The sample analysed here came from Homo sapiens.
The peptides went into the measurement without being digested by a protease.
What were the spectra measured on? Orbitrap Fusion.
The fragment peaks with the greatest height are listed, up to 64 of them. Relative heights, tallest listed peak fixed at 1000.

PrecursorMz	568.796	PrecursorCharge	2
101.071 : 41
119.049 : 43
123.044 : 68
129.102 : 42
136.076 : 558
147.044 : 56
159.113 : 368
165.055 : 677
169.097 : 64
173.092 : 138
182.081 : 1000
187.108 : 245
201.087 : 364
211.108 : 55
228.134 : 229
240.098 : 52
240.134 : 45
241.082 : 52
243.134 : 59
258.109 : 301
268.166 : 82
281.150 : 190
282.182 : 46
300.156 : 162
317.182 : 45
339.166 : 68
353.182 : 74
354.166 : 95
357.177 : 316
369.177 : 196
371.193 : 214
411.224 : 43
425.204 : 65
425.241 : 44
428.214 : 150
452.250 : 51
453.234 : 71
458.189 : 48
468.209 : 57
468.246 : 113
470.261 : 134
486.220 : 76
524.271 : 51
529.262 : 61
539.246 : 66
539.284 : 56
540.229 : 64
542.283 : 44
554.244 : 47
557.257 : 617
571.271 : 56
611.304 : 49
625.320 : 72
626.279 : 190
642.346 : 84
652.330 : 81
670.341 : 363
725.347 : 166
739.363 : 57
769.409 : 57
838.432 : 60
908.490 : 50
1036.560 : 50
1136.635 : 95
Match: AEVQEIVSVY [confident]
Mods: none
Formula: C51H81N11O18
Backbone bonds with an ion: 8 of 9
Protein's organism: Homo sapiens
Marked peaks:
  101.07 Q immonium
  136.08 Y immonium
  159.11 VS-28 internal
  169.10 VS-18 internal
  173.09 a2
  182.08 y1
  187.11 VS internal
  201.09 b2
  228.13 VQ internal
  240.10 QE-18 internal
  243.13 EI internal
  258.11 QE internal
  281.15 y2
  300.16 b3
  339.17 EVQ-18 internal
  353.18 QEI-18 internal
  357.18 EVQ internal
  371.19 QEI internal
  428.21 b4
  470.26 VQEI internal
  486.22 EVQE internal
  529.26 a5
  539.25 b5-18
  540.23 b5-17
  557.26 b5
  642.35 a6
  652.33 b6-18
  670.34 b6
  769.41 b7
  838.43 b8-18